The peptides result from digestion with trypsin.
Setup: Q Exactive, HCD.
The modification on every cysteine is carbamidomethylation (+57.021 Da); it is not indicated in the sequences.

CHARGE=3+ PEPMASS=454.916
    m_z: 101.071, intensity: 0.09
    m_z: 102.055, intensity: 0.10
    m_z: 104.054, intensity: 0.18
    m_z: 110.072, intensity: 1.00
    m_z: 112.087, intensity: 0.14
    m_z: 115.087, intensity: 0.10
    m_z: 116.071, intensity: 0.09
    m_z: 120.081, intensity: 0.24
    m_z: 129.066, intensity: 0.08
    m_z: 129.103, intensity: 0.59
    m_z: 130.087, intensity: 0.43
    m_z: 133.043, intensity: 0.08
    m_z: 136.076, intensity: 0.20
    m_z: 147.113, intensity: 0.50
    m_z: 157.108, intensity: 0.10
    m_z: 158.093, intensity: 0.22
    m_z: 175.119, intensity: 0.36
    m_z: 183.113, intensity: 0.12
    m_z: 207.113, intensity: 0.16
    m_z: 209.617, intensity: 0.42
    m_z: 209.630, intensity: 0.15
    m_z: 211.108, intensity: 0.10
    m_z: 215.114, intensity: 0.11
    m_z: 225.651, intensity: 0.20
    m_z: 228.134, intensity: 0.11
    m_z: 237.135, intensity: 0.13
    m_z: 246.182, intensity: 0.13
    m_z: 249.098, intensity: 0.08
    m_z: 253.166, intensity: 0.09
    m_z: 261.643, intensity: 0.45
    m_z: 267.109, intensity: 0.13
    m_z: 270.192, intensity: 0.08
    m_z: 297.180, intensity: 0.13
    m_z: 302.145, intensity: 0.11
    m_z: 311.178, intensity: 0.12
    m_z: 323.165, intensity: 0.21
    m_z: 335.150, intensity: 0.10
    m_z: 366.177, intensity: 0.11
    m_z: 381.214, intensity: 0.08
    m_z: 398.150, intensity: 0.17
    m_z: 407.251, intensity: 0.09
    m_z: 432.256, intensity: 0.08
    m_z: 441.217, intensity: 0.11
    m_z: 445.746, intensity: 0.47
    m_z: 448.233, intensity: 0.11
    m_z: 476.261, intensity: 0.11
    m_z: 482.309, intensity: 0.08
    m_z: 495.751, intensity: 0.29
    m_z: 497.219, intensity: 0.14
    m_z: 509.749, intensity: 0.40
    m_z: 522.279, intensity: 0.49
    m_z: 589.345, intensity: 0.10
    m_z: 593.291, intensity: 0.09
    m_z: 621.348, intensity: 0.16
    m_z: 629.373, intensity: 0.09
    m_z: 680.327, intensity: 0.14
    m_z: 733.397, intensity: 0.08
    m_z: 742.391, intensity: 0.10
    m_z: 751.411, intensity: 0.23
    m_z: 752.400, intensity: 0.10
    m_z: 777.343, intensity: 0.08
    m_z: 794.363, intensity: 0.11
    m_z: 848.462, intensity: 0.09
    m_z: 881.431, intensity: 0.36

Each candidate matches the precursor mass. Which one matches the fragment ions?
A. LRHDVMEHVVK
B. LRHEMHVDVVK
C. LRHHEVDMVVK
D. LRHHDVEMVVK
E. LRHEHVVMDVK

(A)

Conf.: 99%
Interpreted peaks: immonium E = 102.055, immonium M = 104.054, immonium H = 110.072, immonium R-17 = 112.087, y1-18 = 129.103, y1-17 = 130.087, y1 = 147.113, int(HV) = 237.135, y2 = 246.182, int(EH-18) = 249.098, b2-17 = 253.166, b4^2 = 261.643, int(EH) = 267.109, b2 = 270.192, b5^2 = 311.178, int(EHV) = 366.177, int(MEH) = 398.150, b3 = 407.251, b7^2 = 441.217, y4 = 482.309, int(VMEH) = 497.219, b8^2 = 509.749, b4 = 522.279, b5 = 621.348, y6 = 742.391, b7 = 881.431
Likely also present: RGYVLSGR (2+, m/z 454.26): y1 = 175.119, y4 = 432.256, b4 = 476.261, b5 = 589.345, b7 = 733.397, y7 = 751.411